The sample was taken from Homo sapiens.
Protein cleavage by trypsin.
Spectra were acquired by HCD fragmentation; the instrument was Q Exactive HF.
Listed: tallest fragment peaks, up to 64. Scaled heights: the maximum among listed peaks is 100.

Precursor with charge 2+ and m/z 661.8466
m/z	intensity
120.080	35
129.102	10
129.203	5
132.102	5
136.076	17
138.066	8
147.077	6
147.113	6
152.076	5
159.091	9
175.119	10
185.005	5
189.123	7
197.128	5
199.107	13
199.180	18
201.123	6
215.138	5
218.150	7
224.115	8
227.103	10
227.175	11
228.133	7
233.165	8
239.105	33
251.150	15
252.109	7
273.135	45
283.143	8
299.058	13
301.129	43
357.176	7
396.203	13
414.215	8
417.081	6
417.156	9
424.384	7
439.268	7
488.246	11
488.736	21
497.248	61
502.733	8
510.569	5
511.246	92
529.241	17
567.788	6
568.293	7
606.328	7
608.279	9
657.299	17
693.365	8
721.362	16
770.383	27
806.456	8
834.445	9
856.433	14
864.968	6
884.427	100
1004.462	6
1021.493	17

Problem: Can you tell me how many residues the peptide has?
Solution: 11 residues in total.

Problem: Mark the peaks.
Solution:
136.08  imm(Y)
189.12  y2
199.18  int(IL-28)
224.12  int(NH-28)
227.18  int(IL)
228.13  int(LN)
251.15  int(HI)
252.11  int(NH)
273.14  a2
301.13  b2
357.18  int(LDQ)
396.20  b3-18
414.22  b3
439.27  y4
502.73  b8-17^2
511.25  b8^2
529.24  b4
567.79  b9^2
568.29  b9^2+i
657.30  b5
770.38  b6
856.43  a7
884.43  b7
1004.46  b8-17
1021.49  b8

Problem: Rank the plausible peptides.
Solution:
  HYLDQLNHILG | 99%